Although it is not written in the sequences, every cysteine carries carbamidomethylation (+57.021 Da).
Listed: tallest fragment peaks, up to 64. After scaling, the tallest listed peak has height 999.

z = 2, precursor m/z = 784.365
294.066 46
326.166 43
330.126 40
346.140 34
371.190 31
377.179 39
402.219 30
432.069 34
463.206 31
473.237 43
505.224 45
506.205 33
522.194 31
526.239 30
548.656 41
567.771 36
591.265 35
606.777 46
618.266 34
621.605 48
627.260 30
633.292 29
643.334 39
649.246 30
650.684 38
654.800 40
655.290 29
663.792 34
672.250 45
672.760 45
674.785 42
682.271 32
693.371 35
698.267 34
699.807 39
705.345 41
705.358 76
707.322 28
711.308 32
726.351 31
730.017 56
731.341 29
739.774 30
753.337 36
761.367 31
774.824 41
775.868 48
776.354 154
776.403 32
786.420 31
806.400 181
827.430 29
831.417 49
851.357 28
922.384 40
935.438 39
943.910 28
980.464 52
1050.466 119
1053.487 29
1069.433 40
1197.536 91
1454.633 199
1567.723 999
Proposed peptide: LGAEFDETTADDRK - 0.99
Mods: none; Calculated mass: 1566.7162 Da; Intensity explained: 48%; Bond coverage: 8 of 13; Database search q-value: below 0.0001; From protein: Fatty acid-binding protein, heart (fabp3, O13008); Location: 67-80; Residues the ladder does not order: G2-A3, T9-R13
Fragment assignments: [(705.358, "y6"), (806.400, "y7"), (935.438, "y8"), (1050.466, "y9"), (1197.536, "y10"), (663.792, "y11^2+"), (1454.633, "y13"), (371.190, "b4"), (633.292, "b6"), (711.308, "b13^2+"), (655.290, "y11-17^2+"), (1567.723, "precursor")]

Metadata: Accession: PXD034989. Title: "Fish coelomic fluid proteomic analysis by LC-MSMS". Enzyme used for proteolysis: trypsin. Note that the instrument was timsTOF Pro.